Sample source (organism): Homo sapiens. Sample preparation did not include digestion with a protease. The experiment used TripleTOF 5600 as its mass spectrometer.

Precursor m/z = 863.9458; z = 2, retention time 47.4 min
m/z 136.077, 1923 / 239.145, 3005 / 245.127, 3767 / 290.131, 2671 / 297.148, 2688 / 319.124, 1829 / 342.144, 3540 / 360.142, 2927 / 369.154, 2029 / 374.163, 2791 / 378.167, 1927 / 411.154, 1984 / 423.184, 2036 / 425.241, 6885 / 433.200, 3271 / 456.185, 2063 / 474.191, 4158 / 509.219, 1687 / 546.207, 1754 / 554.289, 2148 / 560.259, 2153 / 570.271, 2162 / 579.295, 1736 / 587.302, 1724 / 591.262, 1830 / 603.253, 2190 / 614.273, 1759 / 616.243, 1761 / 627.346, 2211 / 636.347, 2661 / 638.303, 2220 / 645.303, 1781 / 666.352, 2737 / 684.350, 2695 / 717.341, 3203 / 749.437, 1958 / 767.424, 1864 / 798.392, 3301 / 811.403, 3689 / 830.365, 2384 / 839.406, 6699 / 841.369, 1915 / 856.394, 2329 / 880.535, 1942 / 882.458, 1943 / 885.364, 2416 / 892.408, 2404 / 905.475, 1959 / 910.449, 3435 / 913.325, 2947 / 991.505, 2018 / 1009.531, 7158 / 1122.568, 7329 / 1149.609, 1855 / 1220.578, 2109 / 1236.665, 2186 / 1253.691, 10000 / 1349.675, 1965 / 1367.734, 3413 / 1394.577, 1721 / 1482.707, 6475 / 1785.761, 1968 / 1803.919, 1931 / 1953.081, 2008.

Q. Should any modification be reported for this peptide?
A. No, none to report.

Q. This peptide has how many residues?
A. Number of residues: 15.

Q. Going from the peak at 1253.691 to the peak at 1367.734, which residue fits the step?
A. Observed difference: 114.043. Matching residue: asparagine (N). Residue mass: 114.043.

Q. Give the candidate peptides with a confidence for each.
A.
- DPFNPFELTNHAVLL 99%

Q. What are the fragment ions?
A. y7 = 767.424 | y8 = 880.535 | y9 = 1009.531 | y11 = 1253.691 | y11++ = 627.346 | y12 = 1367.734 | y12++ = 684.350 | b3 = 360.142 | b4 = 474.191 | b13 = 1482.707 | b14++ = 798.392 | y7-H2O = 749.437 | y11-NH3 = 1236.665 | y12-H2O = 1349.675 | b3-H2O = 342.144 | b4-H2O = 456.185 | b7-NH3 = 830.365 | int PFE = 374.163